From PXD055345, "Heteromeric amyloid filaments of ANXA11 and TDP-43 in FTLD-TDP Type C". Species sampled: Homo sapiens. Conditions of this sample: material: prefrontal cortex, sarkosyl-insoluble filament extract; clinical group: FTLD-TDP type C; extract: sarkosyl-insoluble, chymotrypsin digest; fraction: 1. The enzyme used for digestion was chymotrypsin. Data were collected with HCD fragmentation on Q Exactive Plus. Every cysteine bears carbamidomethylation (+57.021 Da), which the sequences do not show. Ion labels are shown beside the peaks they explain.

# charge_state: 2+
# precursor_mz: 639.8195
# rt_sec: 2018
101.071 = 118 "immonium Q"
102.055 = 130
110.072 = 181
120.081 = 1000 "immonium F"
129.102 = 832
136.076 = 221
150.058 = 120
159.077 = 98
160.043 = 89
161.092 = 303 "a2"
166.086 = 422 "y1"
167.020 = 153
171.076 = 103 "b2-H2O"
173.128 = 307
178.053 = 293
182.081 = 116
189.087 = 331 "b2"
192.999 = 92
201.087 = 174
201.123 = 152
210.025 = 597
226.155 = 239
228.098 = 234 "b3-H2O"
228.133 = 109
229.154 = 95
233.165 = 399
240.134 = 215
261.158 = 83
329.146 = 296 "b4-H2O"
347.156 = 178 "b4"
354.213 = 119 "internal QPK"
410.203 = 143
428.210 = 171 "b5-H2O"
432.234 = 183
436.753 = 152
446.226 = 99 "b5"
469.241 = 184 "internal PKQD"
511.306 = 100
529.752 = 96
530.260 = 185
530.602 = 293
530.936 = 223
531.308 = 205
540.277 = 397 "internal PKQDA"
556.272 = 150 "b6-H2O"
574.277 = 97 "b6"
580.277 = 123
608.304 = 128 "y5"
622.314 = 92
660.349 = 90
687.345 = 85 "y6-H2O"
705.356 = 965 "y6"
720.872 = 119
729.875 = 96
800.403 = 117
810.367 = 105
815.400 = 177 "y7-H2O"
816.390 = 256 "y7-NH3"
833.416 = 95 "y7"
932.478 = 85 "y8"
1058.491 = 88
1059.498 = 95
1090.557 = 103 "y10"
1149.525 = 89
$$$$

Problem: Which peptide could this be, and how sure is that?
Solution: TSGTVQPKQDAF
Probability: 0.99
Lower-ranked matches: none close

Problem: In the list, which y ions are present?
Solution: y1, y5, y6, y7, y8 and y10.